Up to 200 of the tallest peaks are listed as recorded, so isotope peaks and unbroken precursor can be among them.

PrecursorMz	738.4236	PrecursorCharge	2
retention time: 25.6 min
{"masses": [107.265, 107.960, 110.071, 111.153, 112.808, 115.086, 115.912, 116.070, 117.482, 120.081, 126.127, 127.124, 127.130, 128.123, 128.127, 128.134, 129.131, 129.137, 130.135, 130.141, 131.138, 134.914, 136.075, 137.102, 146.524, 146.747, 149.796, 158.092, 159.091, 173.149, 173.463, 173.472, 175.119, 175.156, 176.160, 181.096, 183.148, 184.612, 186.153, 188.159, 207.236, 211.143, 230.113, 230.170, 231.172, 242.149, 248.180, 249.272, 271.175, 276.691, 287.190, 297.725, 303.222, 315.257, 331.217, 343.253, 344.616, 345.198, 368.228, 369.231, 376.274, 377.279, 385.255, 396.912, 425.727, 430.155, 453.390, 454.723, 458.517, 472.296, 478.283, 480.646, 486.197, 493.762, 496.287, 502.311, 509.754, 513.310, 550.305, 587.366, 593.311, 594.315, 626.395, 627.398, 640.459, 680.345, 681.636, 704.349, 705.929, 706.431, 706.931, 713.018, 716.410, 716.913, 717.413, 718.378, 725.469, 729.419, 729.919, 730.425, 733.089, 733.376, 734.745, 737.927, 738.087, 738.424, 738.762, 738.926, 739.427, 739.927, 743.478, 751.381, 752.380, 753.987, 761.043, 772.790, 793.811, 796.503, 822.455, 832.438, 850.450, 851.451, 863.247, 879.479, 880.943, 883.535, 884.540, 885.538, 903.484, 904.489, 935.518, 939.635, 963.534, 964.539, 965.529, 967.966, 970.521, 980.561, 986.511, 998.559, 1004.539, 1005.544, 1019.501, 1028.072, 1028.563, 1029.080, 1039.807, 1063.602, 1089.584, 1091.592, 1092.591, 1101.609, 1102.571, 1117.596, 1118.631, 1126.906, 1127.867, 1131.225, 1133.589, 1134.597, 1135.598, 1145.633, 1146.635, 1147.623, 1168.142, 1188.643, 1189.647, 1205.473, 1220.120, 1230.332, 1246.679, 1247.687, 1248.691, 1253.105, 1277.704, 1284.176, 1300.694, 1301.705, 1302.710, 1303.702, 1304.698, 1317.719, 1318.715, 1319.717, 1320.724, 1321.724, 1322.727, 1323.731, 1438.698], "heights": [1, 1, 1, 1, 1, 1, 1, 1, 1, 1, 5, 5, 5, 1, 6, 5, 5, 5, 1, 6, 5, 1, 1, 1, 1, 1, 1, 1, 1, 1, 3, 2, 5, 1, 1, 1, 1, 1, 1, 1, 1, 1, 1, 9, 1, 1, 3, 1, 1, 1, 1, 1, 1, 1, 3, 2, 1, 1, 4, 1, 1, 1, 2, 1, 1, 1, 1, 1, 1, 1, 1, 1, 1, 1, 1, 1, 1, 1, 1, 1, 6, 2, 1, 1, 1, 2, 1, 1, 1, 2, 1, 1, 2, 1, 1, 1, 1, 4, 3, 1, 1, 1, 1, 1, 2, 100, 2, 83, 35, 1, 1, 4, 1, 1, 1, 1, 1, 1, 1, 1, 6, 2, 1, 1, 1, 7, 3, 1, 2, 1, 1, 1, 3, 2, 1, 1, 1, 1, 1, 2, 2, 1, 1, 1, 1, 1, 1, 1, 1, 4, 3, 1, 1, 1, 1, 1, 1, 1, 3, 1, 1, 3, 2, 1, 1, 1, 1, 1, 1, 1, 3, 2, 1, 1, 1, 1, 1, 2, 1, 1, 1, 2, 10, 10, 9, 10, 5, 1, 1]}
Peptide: (+229.16)-TFDSAVLQPLR
Reliability: 0.99
Molecular formula: C64[13C]4H111N16[15N]O19
Calculated monoisotopic mass: 1474.8347 Da
Precursor mass error: -1.4 ppm
Share of listed intensity explained: 72%
Backbone bonds with an ion: 10 of 10
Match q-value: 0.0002
Protein: TBP-associated factor 6 (CTHT_0027640, G0S770)
Location: 388-398
Organism: Chaetomium thermophilum
What each peak is:
- 738.424: prec 2+
- 738.926: prec 2+ M+1
- 739.427: prec 2+ M+2
- 230.170: tag ion
- 883.535: y8
- 130.141: tag reporter
- 128.127: tag reporter
- 850.450: b6
- 593.311: b3
- 127.124: tag reporter
- 131.138: tag reporter
- 175.119: y1
- 129.137: tag reporter
- 127.130: tag reporter
- 128.134: tag reporter
- 129.131: tag reporter
- 126.127: tag reporter
- 751.381: b5
- 1091.592: b8
- 729.419: prec-H2O 2+
- 368.228: y3-NH3
- 1145.633: y10
- 884.540: y8 M+1
- 963.534: b7
- 331.217: b1
- 729.919: prec-H2O 2+ M+1
- 1092.591: b8 M+1
- 851.451: b6 M+1
- 1146.635: y10 M+1
- 964.539: b7 M+1
- 594.315: b3 M+1
- 998.559: y9
- 385.255: y3
- 680.345: b4
- 832.438: b6-H2O
- 739.927: prec 2+ M+3
- 271.175: y2-NH3
- 796.503: y7
- 303.222: a1
- 730.425: prec-H2O 2+ M+2
- 733.376: b5-H2O
- 231.172: tag ion M+1
- 752.380: b5 M+1
- 496.287: y4-NH3
- 822.455: a6
- 369.231: y3-NH3 M+1
- 1188.643: b9
- 120.081: Imm-F
- 885.538: y8 M+2
- 626.395: y5
- 725.469: y6
- 158.092: y1-NH3
- 478.283: b2
- 130.135: tag reporter
- 1189.647: b9 M+1
- 1063.602: a8
- 513.310: y4
- 128.123: tag reporter

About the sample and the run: Organism(s): Thermochaetoides thermophila. Recorded for this sample: strain: CGMCC 3.17990; material: mycelium; medium: CCM medium; time: 3 days growth; temperature: 30, 50 and 55 °C mixed in one TMT set; fraction: 15. The peptides come from proteins digested with trypsin. MS/MS on Q Exactive Plus, fragmentation by HCD.